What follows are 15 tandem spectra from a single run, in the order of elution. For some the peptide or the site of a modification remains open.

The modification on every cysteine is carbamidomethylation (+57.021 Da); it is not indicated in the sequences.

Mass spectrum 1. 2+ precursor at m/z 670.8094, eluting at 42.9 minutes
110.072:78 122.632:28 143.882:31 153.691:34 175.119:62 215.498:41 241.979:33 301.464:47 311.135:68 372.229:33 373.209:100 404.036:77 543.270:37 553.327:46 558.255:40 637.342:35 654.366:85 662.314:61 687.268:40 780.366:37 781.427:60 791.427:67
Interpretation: (-17.03)-QGSMYHTQHLR (0.75)
What each peak is: {"175.119": "y1", "553.327": "y4", "654.366": "y5", "791.427": "y6", "543.270": "y8(2+)", "687.268": "b6", "637.342": "y5-NH3", "110.072": "H immonium"}

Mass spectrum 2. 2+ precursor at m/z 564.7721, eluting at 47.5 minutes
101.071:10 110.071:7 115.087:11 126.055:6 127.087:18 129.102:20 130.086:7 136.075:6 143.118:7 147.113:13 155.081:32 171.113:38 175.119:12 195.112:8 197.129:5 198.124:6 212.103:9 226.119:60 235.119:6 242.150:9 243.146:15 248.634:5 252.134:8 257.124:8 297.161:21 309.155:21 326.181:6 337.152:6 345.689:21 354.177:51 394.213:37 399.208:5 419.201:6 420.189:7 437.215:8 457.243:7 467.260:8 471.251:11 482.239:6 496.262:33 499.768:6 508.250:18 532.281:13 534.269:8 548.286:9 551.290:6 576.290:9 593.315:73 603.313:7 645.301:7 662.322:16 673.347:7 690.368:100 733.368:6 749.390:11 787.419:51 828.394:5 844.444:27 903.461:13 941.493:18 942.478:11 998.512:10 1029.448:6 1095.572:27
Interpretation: VSNNQEYFK (0.55)
What each peak is: {"147.113": "y1", "457.243": "y3", "828.394": "y6", "1029.448": "y8", "129.102": "y1-H2O", "130.086": "y1-NH3", "101.071": "Q immonium", "136.075": "Y immonium"}

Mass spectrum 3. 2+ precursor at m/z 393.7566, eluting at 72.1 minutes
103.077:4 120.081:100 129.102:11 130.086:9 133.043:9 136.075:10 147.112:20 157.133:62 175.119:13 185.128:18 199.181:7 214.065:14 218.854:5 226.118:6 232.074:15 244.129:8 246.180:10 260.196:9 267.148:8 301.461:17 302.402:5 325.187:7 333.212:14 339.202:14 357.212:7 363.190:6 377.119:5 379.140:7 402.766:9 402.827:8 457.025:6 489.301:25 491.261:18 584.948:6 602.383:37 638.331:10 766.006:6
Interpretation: ALLGVSVK (0.90)
Modifications: none
Order not fixed by the main ion series: A1-L2, G4-V5
What each peak is: {"147.112": "y1", "246.180": "y2", "333.212": "y3", "489.301": "y5", "602.383": "y6", "185.128": "b2", "129.102": "y1-H2O", "130.086": "y1-NH3", "157.133": "a2", "226.118": "GVS-H2O internal", "244.129": "GVS internal", "357.212": "LGVS internal"}

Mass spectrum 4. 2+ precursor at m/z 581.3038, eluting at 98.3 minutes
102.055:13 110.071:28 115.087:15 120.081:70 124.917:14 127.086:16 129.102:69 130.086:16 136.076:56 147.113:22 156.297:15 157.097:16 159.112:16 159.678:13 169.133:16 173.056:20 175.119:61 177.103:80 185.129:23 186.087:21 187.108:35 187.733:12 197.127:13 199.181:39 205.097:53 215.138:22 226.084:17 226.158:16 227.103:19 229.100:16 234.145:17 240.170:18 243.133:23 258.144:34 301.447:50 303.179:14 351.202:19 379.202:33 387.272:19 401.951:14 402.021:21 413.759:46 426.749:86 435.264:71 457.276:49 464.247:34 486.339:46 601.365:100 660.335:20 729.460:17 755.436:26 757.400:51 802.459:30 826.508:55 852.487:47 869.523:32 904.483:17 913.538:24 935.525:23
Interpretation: SVAFPPFPSGR (0.65)
What each peak is: {"175.119": "y1", "757.400": "y7", "379.202": "y7(2+)", "187.108": "b2", "258.144": "b3", "159.112": "a2", "120.081": "F immonium"}

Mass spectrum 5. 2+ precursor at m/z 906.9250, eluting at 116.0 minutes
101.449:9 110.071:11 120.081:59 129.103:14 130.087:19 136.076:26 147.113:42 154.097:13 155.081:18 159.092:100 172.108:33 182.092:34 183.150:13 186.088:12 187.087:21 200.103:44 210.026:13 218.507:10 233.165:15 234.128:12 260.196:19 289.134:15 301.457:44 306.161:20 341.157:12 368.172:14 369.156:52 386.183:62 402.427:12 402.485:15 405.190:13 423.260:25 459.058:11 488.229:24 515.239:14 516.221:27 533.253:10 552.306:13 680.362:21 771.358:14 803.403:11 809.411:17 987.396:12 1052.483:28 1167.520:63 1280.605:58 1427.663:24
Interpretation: QAWFIDNEEQEYIK (0.99)
Modifications: none
Order not fixed by the main ion series: Q1-A2, N7-E8
What each peak is: {"147.113": "y1", "260.196": "y2", "423.260": "y3", "552.306": "y4", "680.362": "y5", "809.411": "y6", "1052.483": "y8", "1167.520": "y9", "1280.605": "y10", "1427.663": "y11", "200.103": "b2", "386.183": "b3", "533.253": "b4", "129.103": "y1-H2O", "130.087": "y1-NH3", "182.092": "b2-H2O", "368.172": "b3-H2O", "369.156": "b3-NH3", "515.239": "b4-H2O", "516.221": "b4-NH3", "172.108": "a2", "405.190": "AWF internal", "120.081": "F immonium", "136.076": "Y immonium", "159.092": "W immonium"}

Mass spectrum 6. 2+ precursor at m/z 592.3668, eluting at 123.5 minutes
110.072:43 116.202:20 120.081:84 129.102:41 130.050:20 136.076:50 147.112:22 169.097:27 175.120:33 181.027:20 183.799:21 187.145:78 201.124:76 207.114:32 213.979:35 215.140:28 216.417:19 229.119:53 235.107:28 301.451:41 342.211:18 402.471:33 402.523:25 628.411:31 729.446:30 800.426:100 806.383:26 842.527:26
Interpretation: DLIITPATVLK (0.90)
Modifications: none
Order not fixed by the main ion series: D1-L2, P6-L10
What each peak is: {"147.112": "y1", "628.411": "y6", "729.446": "y7", "842.527": "y8", "229.119": "b2", "129.102": "y1-H2O", "201.124": "a2"}

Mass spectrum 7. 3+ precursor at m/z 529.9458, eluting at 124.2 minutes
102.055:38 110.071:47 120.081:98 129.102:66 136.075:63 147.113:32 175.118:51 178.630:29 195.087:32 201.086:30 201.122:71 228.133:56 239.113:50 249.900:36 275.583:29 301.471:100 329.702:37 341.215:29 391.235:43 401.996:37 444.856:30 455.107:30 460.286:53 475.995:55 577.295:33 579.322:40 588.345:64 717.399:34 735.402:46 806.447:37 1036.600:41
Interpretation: unassigned

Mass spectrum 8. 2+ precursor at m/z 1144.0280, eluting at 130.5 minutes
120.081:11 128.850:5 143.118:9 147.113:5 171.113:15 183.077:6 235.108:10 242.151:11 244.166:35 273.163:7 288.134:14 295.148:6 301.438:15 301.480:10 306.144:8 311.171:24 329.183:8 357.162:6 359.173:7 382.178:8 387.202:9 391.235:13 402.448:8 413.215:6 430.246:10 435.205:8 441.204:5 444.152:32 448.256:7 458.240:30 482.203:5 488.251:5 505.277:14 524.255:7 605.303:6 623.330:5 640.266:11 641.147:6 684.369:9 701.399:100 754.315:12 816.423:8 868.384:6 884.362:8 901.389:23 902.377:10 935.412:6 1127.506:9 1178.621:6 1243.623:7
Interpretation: AVASFFSSSCVPCADPVNFPK (0.99)
Modifications: only the fixed ones
Order not fixed by the main ion series: A1-V2, F5-C10, V11-A14, P16-V17
What each peak is: {"147.113": "y1", "244.166": "y2", "391.235": "y3", "505.277": "y4", "701.399": "y6", "816.423": "y7", "1243.623": "y11", "171.113": "b2", "242.151": "b3", "329.183": "b4", "488.251": "y4-NH3", "684.369": "y6-NH3", "311.171": "b4-H2O", "458.240": "b5-H2O", "605.303": "b6-H2O", "143.118": "a2", "235.108": "SF internal", "288.134": "ASF-H2O internal", "306.144": "ASF internal", "357.162": "CVP internal", "359.173": "NFP internal", "382.178": "SFF internal", "444.152": "PCAD internal", "120.081": "F immonium"}

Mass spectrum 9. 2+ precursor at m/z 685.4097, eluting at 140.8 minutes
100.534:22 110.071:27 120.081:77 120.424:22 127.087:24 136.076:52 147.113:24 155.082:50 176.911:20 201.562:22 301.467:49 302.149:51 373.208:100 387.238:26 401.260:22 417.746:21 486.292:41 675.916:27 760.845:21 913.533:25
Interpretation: GPFLSVAVLLPEK (0.75)
What each peak is: {"147.113": "y1", "373.208": "y3", "486.292": "y4", "155.082": "b2", "302.149": "b3", "127.087": "a2", "120.081": "F immonium"}

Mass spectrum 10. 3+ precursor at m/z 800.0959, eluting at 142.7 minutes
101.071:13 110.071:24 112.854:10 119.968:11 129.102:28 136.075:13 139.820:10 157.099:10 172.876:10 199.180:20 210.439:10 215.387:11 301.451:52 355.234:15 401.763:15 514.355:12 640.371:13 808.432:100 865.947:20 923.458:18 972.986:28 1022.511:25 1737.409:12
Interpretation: LLQVVDDPQALATFLRDEQAR (0.90)
Modifications: none
From protein: Glutamate-rich WD repeat-containing protein 1 (GRWD1, A0A4X1W1X1)
Order not fixed by the main ion series: L1-Q3, P8-R21
What each peak is: {"808.432": "y14(2+)", "865.947": "y15(2+)", "923.458": "y16(2+)", "972.986": "y17(2+)", "355.234": "b3", "199.180": "a2", "101.071": "Q immonium"}

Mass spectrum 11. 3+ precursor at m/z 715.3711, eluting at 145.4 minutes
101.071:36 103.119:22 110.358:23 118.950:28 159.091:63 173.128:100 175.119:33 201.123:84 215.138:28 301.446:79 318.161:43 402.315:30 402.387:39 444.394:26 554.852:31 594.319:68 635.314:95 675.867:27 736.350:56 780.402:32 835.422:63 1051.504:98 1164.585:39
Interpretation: TVPAPTNLWISEVTPESFR (0.90)
Modifications: none
Order not fixed by the main ion series: T1-V2, P3-W9, S11-E12, V13-T14, P15-F18
What each peak is: {"175.119": "y1", "635.314": "y5", "318.161": "y5(2+)", "835.422": "y7", "1051.504": "y9", "1164.585": "y10", "201.123": "b2", "780.402": "y13-H2O(2+)", "173.128": "a2", "594.319": "PAPTNL internal", "159.091": "W immonium"}

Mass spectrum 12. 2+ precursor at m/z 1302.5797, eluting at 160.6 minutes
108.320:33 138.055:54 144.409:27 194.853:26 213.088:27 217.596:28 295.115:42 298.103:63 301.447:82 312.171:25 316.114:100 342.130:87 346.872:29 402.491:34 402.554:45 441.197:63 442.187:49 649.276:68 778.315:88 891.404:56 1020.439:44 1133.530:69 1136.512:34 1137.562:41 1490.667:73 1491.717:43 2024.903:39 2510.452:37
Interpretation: EADMPDEVNIDELLELESEEER (0.90)
Modifications: none
Order not fixed by the main ion series: E1-D3, M4-I10, D11-L13, S18-R22
What each peak is: {"649.276": "y5", "778.315": "y6", "891.404": "y7", "1020.439": "y8", "1133.530": "y9", "1490.667": "y12", "316.114": "b3", "1136.512": "y19-NH3(2+)", "298.103": "b3-H2O", "2024.903": "b18-H2O", "213.088": "PD internal", "342.130": "PDE internal", "441.197": "PDEV internal"}

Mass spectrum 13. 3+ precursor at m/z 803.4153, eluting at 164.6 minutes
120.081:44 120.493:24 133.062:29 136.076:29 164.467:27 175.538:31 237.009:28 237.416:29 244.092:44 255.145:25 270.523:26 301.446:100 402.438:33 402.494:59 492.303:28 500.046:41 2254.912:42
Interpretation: no reliable match

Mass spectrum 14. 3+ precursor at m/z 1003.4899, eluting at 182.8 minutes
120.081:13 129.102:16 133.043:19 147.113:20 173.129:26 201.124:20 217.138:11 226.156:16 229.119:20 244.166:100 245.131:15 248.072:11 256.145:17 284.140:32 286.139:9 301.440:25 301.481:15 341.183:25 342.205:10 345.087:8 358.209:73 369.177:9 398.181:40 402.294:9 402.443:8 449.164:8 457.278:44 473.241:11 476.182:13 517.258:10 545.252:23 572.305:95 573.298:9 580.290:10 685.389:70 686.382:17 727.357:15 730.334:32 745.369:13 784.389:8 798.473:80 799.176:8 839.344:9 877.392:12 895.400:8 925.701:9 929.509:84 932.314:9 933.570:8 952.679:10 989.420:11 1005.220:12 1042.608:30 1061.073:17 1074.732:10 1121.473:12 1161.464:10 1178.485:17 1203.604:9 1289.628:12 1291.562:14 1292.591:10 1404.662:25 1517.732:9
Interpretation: SIPWNFGQFEDGILDSCLMLLDVNPK (0.90)
Modifications: only the fixed ones
From protein: Protein-glutamine gamma-glutamyltransferase 2 (TGM2, A0A0B8RZZ6)
Order not fixed by the main ion series: S1-I2, P3-F6, G7-C17
What each peak is: {"147.113": "y1", "244.166": "y2", "358.209": "y3", "457.278": "y4", "572.305": "y5", "685.389": "y6", "798.473": "y7", "929.509": "y8", "1042.608": "y9", "201.124": "b2", "745.369": "b6", "129.102": "y1-H2O", "226.156": "y2-H2O", "341.183": "y3-NH3", "580.290": "b5-H2O", "727.357": "b6-H2O", "173.129": "a2", "217.138": "LM-CO internal", "229.119": "LD internal", "245.131": "LM internal", "248.072": "SC internal", "256.145": "PW-CO internal", "284.140": "PW internal", "286.139": "DGI internal", "342.205": "ILD internal", "398.181": "PWN internal", "449.164": "FEDG internal", "473.241": "MLLD internal", "476.182": "LDSC internal", "545.252": "PWNF internal", "730.334": "PWNFGQ internal", "120.081": "F immonium", "133.043": "C(cam) immonium"}

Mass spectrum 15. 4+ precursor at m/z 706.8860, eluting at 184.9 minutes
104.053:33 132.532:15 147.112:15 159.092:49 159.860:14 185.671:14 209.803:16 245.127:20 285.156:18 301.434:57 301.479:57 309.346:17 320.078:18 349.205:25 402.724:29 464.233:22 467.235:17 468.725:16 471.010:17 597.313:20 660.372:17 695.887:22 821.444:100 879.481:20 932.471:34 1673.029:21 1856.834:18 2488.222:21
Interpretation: ALGGVGPVDLLVNNAAVALMQPFLDTTK (0.60)
What each peak is: {"147.112": "y1", "349.205": "y3", "464.233": "y4", "821.444": "y7", "597.313": "y10(2+)", "879.481": "b10", "932.471": "y8-NH3", "104.053": "M immonium"}

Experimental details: Organism(s): Sus scrofa domesticus. Digestion: trypsin. Precursors were fragmented using HCD; instrument: Q Exactive HF.